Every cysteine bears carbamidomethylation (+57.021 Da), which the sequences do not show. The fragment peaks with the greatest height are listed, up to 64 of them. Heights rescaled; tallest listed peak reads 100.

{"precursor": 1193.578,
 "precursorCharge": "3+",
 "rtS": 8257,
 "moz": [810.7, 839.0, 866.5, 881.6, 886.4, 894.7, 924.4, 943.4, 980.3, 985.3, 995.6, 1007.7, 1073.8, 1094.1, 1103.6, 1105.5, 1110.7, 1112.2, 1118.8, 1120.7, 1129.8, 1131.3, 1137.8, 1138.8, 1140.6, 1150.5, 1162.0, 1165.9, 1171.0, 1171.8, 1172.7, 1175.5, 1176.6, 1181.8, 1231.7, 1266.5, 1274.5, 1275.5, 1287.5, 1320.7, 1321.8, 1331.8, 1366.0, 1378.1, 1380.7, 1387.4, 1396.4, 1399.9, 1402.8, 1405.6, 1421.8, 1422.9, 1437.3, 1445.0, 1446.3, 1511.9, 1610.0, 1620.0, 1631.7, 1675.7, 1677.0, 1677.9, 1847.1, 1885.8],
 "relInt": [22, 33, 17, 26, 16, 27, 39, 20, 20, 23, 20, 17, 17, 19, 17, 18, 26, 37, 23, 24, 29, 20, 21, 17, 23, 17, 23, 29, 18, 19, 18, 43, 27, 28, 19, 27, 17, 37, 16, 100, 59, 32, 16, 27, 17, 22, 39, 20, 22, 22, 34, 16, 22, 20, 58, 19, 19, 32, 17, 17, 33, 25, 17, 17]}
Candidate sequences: {"QTAAQFGDFHVMVN(+0.98)NAGLGPTTPIDTITEEQFK": "35%", "QTAAQFGDFHVMVNN(+0.98)AGLGPTTPIDTITEEQFK": "30%", "QTAAQFGDFHVMVNNAGLGPTTPIDTITEEQFK as its M+1 isotope": "15%", "QTAAQ(+0.98)FGDFHVMVNNAGLGPTTPIDTITEEQFK": "5%", "anything else": "15%"}
Species: Staphylococcus aureus
Measured neutral mass: 3577.712 Da
Peak annotations (first sequence):
894.7: y7
995.6: y8
1110.7: y9
1320.7: y11
1421.8: y12
1620.0: y14
810.7: y14++
1677.0: y15
839.0: y15++
1847.1: y17
924.4: y17++
1380.7: y25++
1675.7: y31++
1103.6: b10
1399.9: b27++
1321.8: y11 iso1
1422.9: y12 iso1
1677.9: y15 iso1

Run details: This sample is of Staphylococcus aureus subsp. aureus str. Newman origin. The sample: strain: Newman; material: cells; medium: chemically defined medium without methionine; treatment: methionine addition after methionine deprivation; dose: 10 mM methionine; time: 240 min after methionine addition; method: Orbitrap Elite, label-free. The enzyme used for digestion was trypsin. Fragmentation type: CID. MS2 resolution: low (0.5 m/z tolerance).